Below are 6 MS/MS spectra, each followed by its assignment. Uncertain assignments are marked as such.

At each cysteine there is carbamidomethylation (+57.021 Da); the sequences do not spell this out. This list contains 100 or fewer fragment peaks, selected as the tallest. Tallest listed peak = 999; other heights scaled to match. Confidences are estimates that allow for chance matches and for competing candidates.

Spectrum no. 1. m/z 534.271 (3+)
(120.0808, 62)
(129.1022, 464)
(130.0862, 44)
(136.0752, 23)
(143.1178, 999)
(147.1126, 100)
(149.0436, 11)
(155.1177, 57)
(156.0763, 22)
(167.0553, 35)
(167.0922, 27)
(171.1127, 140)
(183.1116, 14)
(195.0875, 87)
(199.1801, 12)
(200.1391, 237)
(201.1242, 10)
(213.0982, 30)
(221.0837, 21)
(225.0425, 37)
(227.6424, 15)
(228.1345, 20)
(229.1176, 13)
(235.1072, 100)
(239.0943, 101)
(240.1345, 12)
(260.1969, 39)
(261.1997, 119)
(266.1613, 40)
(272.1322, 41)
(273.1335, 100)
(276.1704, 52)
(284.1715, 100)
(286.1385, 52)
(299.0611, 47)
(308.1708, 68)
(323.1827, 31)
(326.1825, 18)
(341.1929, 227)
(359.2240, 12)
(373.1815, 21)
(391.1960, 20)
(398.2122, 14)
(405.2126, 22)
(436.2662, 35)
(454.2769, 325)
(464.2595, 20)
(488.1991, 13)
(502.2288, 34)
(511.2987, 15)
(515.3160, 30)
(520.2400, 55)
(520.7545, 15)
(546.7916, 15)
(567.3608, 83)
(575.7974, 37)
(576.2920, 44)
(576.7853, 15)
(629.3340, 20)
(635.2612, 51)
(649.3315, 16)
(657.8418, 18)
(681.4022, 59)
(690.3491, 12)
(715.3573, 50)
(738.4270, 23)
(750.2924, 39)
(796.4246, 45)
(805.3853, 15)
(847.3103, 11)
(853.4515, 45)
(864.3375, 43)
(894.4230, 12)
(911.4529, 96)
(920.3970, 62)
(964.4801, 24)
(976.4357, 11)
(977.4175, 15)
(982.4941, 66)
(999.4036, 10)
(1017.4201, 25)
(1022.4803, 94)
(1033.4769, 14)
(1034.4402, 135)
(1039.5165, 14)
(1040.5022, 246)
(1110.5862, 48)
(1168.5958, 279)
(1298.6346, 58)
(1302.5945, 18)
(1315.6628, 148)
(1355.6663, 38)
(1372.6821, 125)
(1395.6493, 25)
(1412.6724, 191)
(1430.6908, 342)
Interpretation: GLYYANKTNNDSLK [90%]
Ion assignments: y(1)-H2O = 129.1022; y(1)-NH3 = 130.0862; Y immonium = 136.0752; a(2) = 143.1178; y(1) = 147.1126; b(2) = 171.1127; y(2) = 260.1969; b(8) = 911.4529; y(12)-H2O = 1412.6724; y(12) = 1430.6908

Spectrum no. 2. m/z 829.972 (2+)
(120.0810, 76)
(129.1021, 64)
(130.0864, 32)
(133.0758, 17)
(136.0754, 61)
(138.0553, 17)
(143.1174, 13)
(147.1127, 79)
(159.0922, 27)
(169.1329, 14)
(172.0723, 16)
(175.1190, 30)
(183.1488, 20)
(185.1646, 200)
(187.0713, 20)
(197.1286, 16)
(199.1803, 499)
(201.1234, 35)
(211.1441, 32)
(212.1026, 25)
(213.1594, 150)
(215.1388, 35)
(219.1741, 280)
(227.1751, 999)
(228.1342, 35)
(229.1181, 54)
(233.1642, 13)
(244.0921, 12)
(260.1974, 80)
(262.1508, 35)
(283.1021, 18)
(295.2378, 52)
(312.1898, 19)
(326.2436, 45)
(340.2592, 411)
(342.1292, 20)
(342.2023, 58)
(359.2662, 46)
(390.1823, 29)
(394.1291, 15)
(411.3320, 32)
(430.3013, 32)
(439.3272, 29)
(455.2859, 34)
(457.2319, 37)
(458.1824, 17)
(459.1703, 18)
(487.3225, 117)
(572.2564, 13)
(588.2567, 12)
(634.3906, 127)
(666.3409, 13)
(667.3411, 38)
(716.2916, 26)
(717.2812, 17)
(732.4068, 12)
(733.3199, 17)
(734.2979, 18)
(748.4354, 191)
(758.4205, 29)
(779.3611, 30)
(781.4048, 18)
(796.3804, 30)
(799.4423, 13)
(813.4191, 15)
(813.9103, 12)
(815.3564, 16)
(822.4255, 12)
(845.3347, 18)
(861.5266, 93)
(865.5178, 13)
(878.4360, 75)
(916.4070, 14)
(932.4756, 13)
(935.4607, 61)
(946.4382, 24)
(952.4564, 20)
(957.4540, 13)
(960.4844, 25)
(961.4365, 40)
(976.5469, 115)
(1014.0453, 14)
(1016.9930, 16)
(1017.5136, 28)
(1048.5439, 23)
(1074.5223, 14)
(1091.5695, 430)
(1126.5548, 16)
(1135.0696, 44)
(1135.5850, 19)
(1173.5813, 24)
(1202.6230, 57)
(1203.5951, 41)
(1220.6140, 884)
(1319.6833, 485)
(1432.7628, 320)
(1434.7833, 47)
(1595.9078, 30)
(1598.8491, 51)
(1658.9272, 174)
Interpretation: ILLVEDDLNFGAVLK [99%]
Ion assignments: F immonium = 120.0810; y(1)-H2O = 129.1021; y(1)-NH3 = 130.0864; y(1) = 147.1127; internal-LV-CO = 185.1646; a(2) = 199.1803; internal-VE-CO = 201.1234; internal-LV = 213.1594; b(2) = 227.1751; internal-LN = 228.1342; internal-VE = 229.1181; y(2) = 260.1974; internal-LLV = 326.2436; b(3) = 340.2592; internal-LVE = 342.2023; y(3) = 359.2662; a(4) = 411.3320; y(4) = 430.3013; b(4) = 439.3272; internal-LLVE = 455.2859; internal-LVED = 457.2319; internal-VEDD = 459.1703; y(5) = 487.3225; y(6) = 634.3906; y(7) = 748.4354; y(8) = 861.5266; y(9) = 976.5469; y(10) = 1091.5695; y(11)-NH3 = 1203.5951; y(11) = 1220.6140; y(12) = 1319.6833; y(13) = 1432.7628; p = 1658.9272

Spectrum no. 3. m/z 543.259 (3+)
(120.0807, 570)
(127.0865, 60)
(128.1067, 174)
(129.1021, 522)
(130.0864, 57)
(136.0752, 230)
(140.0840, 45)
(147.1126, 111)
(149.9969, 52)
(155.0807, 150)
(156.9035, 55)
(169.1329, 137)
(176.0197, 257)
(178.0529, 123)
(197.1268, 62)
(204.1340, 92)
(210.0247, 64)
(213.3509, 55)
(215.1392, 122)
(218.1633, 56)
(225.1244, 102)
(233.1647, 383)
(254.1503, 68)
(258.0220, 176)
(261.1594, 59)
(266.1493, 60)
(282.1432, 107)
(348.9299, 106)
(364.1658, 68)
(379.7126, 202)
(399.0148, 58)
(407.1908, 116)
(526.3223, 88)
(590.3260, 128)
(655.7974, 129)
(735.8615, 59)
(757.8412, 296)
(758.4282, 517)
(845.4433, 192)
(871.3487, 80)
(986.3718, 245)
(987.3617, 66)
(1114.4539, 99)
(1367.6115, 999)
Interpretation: IFGPVKDFECACGK [99%]
Ion assignments: F immonium = 120.0807; internal-GP-CO = 127.0865; y(1)-H2O = 129.1021; y(1)-NH3 = 130.0864; y(1) = 147.1126; internal-GP = 155.0807; internal-PV-CO = 169.1329; internal-PV = 197.1268; y(2) = 204.1340; a(2) = 233.1647; internal-GPV = 254.1503; b(2) = 261.1594; y(3) = 364.1658; y(11)^2 = 655.7974; y(13)^2 = 757.8412; y(7) = 871.3487; y(8) = 986.3718; y(12) = 1367.6115

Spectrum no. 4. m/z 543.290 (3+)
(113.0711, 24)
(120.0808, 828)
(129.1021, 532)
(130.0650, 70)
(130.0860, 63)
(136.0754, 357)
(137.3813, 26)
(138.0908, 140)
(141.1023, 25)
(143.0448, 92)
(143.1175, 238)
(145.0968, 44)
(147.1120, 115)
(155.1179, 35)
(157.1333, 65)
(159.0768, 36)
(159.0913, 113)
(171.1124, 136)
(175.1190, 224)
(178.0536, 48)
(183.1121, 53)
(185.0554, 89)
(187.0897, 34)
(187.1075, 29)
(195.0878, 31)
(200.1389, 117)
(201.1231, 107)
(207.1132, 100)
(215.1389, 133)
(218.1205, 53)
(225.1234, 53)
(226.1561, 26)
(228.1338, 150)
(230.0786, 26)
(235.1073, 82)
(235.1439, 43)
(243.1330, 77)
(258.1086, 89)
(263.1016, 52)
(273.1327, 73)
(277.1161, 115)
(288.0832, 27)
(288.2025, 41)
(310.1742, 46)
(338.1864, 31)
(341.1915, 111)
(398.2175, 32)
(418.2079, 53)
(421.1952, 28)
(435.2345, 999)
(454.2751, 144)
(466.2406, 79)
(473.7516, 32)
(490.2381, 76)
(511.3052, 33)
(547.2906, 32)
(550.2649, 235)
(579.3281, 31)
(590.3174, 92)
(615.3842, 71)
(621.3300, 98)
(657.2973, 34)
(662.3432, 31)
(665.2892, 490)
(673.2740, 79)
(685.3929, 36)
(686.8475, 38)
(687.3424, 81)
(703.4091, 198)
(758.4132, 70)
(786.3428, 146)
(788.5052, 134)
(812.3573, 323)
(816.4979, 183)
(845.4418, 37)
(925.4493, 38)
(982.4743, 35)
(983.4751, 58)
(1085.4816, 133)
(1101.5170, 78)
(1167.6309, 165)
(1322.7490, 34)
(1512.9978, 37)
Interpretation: KKFELGLFDDPYR [99%]
Ion assignments: F immonium = 120.0808; b(2)^2 = 129.1021; Y immonium = 136.0754; internal-LG-CO = 143.1175; internal-LG = 171.1124; y(1) = 175.1190; internal-EL-CO = 215.1389; y(3)^2 = 218.1205; internal-EL-H2O = 225.1234; internal-FD-CO = 235.1073; internal-EL = 243.1330; internal-FD = 263.1016; internal-FE = 277.1161; y(2) = 338.1864; y(3)-NH3 = 418.2079; y(3) = 435.2345; y(4) = 550.2649; y(5) = 665.2892; b(6)-H2O = 685.3929; b(6) = 703.4091; a(7) = 788.5052; y(6) = 812.3573; b(7) = 816.4979; y(7) = 925.4493; y(8) = 982.4743

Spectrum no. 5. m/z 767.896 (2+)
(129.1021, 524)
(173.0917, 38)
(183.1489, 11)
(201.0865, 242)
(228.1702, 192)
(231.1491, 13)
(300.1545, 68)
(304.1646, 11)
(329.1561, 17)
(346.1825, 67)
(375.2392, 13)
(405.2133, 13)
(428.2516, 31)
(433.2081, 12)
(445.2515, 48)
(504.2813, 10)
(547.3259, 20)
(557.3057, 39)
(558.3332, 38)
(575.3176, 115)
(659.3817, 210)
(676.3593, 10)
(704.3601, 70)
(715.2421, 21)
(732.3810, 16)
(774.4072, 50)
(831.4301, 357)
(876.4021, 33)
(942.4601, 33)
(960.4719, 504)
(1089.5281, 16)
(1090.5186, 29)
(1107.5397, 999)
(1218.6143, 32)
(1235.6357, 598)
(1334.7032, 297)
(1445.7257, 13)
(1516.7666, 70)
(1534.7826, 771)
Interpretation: EAVNYALQNKADAK [60%]
Ion assignments: y(1)-H2O = 129.1021; a(2) = 173.0917; b(2) = 201.0865; b(3) = 300.1545; y(7) = 774.4072; y(11)-NH3 = 1218.6143; y(11) = 1235.6357; y(12) = 1334.7032; p = 1534.7826

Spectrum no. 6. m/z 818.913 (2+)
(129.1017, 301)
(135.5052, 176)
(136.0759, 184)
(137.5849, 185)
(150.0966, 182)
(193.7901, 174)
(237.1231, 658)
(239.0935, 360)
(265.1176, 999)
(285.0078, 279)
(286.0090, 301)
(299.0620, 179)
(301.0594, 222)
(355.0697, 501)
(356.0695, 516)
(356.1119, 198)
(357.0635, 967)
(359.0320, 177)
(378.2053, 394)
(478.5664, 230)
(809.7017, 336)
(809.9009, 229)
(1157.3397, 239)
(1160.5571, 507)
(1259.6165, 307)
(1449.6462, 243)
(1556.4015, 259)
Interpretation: TYIVNSNAGIDIDNK [60%]
Ion assignments: y(1)-H2O = 129.1017; Y immonium = 136.0759; a(2) = 237.1231; b(2) = 265.1176; b(3) = 378.2053; p-H2O^2 = 809.9009; y(11) = 1160.5571; y(12) = 1259.6165

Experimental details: The sample is from Flavobacterium johnsoniae. The study asks which PorP/SprF-like shuttle proteins recognize Type B C-terminal domains (CTDs) of type IX secretion substrates in Flavobacterium johnsoniae. Strains producing sfGFP fused to various CTDs, or periplasmic sfGFP as a control, were cross-linked and anti-GFP pull-downs were analysed by label-free quantitative proteomics, with three biological replicates each injected three times. Proteolytic enzyme: trypsin. Instrument: Q Exactive Plus. Peaks come from MaxQuant's processed lists, in which most multiply charged fragments are given as 1+.